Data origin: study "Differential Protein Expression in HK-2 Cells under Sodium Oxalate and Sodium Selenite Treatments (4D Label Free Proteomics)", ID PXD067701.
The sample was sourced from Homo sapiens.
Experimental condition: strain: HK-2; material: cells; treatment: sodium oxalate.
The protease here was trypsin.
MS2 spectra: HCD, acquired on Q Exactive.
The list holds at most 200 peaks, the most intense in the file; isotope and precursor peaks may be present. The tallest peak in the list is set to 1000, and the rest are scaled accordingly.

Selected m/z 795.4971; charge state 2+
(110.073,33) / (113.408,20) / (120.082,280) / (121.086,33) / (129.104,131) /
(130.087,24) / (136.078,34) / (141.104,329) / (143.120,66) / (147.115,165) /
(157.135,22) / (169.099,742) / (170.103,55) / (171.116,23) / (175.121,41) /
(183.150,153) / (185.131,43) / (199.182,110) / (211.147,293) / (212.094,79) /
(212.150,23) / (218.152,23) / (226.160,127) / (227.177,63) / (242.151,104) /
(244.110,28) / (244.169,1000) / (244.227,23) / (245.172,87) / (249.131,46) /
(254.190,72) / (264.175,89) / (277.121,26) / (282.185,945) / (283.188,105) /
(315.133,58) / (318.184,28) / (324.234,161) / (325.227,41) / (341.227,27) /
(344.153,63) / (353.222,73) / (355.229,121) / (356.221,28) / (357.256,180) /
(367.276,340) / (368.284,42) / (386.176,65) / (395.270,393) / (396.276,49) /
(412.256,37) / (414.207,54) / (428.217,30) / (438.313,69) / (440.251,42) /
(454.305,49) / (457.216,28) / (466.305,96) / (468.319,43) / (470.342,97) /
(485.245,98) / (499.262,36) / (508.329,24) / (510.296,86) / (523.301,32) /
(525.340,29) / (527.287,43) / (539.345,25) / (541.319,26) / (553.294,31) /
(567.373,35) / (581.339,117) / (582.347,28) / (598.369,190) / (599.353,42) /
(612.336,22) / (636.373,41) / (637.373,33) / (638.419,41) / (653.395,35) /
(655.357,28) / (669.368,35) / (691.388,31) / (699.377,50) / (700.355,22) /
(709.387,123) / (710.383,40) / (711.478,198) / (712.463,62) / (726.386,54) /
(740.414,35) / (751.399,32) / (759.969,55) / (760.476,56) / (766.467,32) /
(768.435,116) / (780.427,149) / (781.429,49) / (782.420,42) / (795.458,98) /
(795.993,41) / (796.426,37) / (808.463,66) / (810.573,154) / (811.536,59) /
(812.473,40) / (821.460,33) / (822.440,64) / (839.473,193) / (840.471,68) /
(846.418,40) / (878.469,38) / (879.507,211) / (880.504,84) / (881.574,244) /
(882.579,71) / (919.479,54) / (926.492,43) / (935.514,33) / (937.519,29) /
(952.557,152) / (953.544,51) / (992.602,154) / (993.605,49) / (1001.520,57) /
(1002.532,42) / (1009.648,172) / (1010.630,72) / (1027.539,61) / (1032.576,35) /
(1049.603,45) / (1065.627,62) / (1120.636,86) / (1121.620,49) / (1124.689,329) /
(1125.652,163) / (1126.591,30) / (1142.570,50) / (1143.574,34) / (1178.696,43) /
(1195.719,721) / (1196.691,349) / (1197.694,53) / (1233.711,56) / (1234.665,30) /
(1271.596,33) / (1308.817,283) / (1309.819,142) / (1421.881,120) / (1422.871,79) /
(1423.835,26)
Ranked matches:
* APLIADQAVLQLLPK	99%
Theoretical neutral mass: 1588.9552 Da
Precursor error: +15.3 ppm
Explained intensity: 67%
Bond coverage: 13 of 14
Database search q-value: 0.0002
Protein's organism: Homo sapiens
Precursor neutral mass: 1588.980 Da
Peptide ends: one end was not made by the enzyme
Stretches of unproven order: L10-Q11
What each peak is: 129.104 y1-H2O, 130.087 y1-NH3, 141.104 a2, 143.120 int AV-CO, 147.115 y1, 157.135 int IA-CO, 169.099 b2, 170.103 b2 isotope, 171.116 int AV, 183.150 int PL-CO, 185.131 int IA, 199.182 int LI-CO, 211.147 int PL, 212.150 int PL isotope, 226.160 y2-H2O, 227.177 int LI, 242.151 int LQ, 244.169 y2, 245.172 y2 isotope, 254.190 a3, 264.175 b3-H2O, 282.185 b3, 283.188 b3 isotope, 315.133 int ADQ, 324.234 int PLI, 357.256 y3, 367.276 a4, 395.270 b4, 396.276 b4 isotope, 428.217 int IADQ, 438.313 a5, 454.305 int VLQL, 466.305 b5, 470.342 y4, 510.296 int PLIAD, 581.339 b6, 582.347 b6 isotope, 598.369 y11(2+), 691.388 b7-H2O, 709.387 b7, 711.478 y6, 759.969 y14(2+), 760.476 y14(2+) isotope, 780.427 b8, 781.429 b8 isotope, 879.507 b9, 880.504 b9 isotope, 881.574 y8, 882.579 y8 isotope, 992.602 y9-NH3, 993.605 y9-NH3 isotope, 1009.648 y9, 1120.636 b11, 1124.689 y10, 1178.696 y11-NH3, 1195.719 y11, 1233.711 b12, 1308.817 y12, 1309.819 y12 isotope, 1421.881 y13